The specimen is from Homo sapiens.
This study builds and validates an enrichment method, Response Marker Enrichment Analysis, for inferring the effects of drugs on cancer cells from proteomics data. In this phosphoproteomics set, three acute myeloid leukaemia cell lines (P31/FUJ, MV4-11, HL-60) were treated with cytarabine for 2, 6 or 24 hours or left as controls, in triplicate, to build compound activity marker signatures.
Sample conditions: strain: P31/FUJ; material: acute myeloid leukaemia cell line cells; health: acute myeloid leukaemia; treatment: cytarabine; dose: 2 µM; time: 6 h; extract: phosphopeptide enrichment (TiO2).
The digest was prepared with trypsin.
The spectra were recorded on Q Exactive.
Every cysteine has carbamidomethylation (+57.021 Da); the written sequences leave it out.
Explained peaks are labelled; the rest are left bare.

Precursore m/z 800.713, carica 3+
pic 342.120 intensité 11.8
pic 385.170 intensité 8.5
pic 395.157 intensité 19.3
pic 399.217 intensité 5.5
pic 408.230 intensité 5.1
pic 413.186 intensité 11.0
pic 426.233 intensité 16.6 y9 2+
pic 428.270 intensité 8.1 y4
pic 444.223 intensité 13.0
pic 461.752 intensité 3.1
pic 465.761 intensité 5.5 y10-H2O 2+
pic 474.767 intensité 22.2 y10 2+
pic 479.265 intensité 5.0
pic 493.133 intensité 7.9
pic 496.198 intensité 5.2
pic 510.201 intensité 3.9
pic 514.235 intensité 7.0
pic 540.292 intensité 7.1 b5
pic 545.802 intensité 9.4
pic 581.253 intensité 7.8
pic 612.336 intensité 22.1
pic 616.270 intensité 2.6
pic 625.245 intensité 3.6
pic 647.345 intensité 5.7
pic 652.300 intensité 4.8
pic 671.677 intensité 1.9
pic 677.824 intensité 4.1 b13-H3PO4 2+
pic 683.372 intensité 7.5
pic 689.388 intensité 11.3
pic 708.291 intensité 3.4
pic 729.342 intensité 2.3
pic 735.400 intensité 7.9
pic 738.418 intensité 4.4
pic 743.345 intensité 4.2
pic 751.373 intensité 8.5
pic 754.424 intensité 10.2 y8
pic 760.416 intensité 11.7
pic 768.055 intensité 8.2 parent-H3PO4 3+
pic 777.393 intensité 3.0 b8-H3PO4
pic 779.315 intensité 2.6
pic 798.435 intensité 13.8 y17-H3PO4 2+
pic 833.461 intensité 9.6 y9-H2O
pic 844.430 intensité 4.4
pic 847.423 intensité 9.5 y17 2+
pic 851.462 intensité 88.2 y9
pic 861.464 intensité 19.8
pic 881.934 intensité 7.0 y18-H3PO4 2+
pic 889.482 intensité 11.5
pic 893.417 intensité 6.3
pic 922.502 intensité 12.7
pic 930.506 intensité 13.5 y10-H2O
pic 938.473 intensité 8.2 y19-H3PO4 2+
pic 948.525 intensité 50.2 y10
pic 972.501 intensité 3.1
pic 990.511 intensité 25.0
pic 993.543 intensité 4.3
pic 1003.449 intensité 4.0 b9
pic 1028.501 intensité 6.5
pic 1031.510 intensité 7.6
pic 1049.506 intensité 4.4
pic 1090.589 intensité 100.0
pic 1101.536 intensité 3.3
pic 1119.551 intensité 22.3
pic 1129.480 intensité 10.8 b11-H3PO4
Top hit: FAAHIS[Phospho]PAQGS[Phospho]PKPPPAASPGVR [probable]
Modifications: phosphorylation on S6 and phosphorylation on S11; Calculated mass: 2399.1188 Da; Matched intensity: 39%; Source protein: Transcription factor EB (TFEB, P19484); Species: Homo sapiens